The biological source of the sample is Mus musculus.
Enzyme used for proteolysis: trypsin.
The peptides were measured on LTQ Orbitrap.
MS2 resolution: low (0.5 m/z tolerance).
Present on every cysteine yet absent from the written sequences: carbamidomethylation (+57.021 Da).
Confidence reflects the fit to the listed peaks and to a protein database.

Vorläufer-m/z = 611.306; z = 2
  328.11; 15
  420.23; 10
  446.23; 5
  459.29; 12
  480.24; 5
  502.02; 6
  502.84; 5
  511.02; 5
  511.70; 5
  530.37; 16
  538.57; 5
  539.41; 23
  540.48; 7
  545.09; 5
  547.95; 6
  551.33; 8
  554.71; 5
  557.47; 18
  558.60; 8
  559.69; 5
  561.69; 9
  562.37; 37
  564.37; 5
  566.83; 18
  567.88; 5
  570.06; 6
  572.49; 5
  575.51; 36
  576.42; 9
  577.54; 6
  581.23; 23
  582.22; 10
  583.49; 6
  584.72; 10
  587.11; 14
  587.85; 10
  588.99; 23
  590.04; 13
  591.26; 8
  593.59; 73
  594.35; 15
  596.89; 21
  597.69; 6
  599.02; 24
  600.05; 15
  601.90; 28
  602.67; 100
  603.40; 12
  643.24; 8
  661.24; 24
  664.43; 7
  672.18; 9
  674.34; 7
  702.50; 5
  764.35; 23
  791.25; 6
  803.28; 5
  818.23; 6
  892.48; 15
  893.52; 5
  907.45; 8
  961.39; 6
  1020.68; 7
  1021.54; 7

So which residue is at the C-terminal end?
Arginine, written R.

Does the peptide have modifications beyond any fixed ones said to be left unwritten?
Yes, it bears a heavy SILAC label on R10.

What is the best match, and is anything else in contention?
ISEQFSAMFR(+6) (prob. 99%)

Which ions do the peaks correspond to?
328.11: y2; 459.29: y3; 530.37: y4; 602.67: parent-18^2+; 674.34: b6-18; 764.35: y6; 892.48: y7; 893.52: y7 isotope; 1021.54: y8

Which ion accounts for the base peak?
The signal at m/z 602.67 corresponds to parent-18^2+, namely the whole peptide after loss of water.